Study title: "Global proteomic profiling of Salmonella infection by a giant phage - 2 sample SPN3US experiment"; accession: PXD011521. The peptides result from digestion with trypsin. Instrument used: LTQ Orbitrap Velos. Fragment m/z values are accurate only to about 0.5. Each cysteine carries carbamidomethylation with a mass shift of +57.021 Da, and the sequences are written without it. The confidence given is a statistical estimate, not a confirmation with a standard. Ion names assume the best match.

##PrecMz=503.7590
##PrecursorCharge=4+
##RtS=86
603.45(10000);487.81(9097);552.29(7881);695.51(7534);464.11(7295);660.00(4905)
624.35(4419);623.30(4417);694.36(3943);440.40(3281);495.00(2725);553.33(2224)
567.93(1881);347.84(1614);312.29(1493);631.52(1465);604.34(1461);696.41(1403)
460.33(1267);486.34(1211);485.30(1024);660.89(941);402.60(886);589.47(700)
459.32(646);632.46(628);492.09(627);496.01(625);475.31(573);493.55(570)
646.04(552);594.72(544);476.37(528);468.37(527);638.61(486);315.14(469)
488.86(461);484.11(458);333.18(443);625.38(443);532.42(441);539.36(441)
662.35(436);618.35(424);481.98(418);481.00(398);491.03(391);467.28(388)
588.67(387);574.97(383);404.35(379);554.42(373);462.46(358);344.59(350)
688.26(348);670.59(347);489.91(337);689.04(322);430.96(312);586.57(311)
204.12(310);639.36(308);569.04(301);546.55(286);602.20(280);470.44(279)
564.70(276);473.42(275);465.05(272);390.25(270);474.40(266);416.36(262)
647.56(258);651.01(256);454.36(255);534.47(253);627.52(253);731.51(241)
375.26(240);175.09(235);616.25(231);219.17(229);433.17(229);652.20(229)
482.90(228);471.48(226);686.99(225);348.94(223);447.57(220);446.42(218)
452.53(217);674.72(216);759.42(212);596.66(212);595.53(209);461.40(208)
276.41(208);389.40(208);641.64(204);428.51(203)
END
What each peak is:
y5	552.29
y6	623.30
y6^2+	312.29
y7	694.36
y7^2+	347.84
y18^3+	624.35
b5	486.34
b11^2+	567.93
b13^2+	660.00
b14^2+	695.51
y12^2+ or b12^2+	603.45
y5 M+1	553.33
Best hit: AAIDDAIHQAQALAAGFNSK
Conf.: 99%
Other possibilities: none found
Modifications: none | Precursor mass error: -2.7 ppm | Share of listed intensity explained: 47% | Backbone bonds with an ion: 6 of 19 | Precursor neutral mass: 2011.007 Da